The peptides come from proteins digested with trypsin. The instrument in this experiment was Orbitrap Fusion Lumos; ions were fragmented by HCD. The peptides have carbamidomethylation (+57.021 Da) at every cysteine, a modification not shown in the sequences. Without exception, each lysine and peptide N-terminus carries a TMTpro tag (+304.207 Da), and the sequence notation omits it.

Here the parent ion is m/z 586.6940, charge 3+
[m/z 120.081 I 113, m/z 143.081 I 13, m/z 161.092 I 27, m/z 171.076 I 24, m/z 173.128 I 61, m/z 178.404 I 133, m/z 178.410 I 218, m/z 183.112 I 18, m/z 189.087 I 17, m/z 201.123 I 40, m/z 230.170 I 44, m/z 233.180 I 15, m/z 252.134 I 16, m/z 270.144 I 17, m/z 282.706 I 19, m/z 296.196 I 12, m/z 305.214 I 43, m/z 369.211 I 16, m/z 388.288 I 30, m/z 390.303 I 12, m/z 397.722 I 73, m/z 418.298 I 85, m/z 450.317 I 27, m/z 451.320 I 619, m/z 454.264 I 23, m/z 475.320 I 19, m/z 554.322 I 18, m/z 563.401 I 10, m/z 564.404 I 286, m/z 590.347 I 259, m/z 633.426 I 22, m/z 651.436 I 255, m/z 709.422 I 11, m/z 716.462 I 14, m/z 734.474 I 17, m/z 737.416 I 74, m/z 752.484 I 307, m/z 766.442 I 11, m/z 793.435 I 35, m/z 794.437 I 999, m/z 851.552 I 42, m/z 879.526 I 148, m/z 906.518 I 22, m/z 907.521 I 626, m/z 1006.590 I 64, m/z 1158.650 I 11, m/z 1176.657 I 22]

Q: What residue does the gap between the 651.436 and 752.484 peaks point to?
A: The separation is 101.048, consistent with threonine (T) at residue mass 101.048.

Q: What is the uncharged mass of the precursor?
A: Neutral mass: 1757.060 Da; formula: (m/z − 1.00728) × 3.

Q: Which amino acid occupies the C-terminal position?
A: Lysine, symbol K.

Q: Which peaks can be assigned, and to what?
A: 120.08 [immonium F], 161.09 [int. TS-CO], 171.08 [int. TS-H2O], 173.13 [int. VT-CO], 183.11 [int. VT-H2O], 189.09 [int. TS], 201.12 [int. VT], 282.71 [y2(2+)], 305.21 [intact tag], 390.30 [a1], 418.30 [b1], 451.32 [y1], 475.32 [b2], 564.40 [y2], 590.35 [b3], 633.43 [y3-H2O], 651.44 [y3], 709.42 [a4], 734.47 [y4-H2O], 737.42 [b4], 752.48 [y4], 766.44 [a5], 794.44 [b5], 851.55 [y5], 879.53 [a6], 907.52 [b6], 1006.59 [b7], 1176.66 [b9-H2O]

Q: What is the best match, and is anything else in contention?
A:
  IGDFGLVTSLK (confidence 99%)